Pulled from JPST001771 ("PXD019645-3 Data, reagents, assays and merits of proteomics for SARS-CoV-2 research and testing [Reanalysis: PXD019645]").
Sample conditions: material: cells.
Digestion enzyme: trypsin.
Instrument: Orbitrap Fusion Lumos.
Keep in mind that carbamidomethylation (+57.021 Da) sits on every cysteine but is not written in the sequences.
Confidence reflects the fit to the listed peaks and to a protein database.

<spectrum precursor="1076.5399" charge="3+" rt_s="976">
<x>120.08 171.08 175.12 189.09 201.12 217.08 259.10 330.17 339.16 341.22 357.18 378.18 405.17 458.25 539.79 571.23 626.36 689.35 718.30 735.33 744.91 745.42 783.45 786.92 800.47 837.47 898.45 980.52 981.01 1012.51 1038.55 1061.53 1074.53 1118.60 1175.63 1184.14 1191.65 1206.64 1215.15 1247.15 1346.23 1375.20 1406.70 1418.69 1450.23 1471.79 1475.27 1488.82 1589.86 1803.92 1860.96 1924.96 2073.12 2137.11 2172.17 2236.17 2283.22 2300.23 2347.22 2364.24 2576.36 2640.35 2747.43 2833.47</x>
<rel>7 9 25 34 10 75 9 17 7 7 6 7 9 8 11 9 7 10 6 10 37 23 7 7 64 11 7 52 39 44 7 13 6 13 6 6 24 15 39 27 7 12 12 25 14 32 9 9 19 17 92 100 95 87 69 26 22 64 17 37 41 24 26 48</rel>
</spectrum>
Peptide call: SELSGNFEQVIVGM(ox)MTPTVLYDVQELRR 0.50; else SELSGNFEQVIVGMM(ox)TPTVLYDVQELRR 0.50
Precursor neutral mass: 3226.598 Da
Peak assignments for the leading candidate: Imm-F (120.08), y1 (175.12), a2 (189.09), internal-LS (201.12), b2 (217.08), internal-SGN (259.10), b3 (330.17), internal-QVI (341.22), internal-EQV (357.18), internal-FEQ (405.17), y7++ (458.25), y8++ (539.79), b6-NH3 (571.23), internal-PTVLYD (689.35), b7-NH3 (718.30), b7 (735.33), y12++ (744.91), y6-NH3 (783.45), y13-NH3++ (786.92), y6 (800.47), y17-CH4SO++ (980.52), y17++ (1012.51), y8-NH3 (1061.53), y19++ (1118.60), y9 (1191.65), y21-CH4SO++ (1215.15), y21++ (1247.15), y12-NH3 (1471.79), y12 (1488.82), y13 (1589.86), y16-CH4SO (1860.96), y16 (1924.96), y18-CH4SO (2073.12), y18 (2137.11), y19 (2236.17), y20-CH4SO (2300.23), y20-NH3 (2347.22), y20 (2364.24), y22-CH4SO (2576.36), y22 (2640.35), y24-CH4SO (2747.43)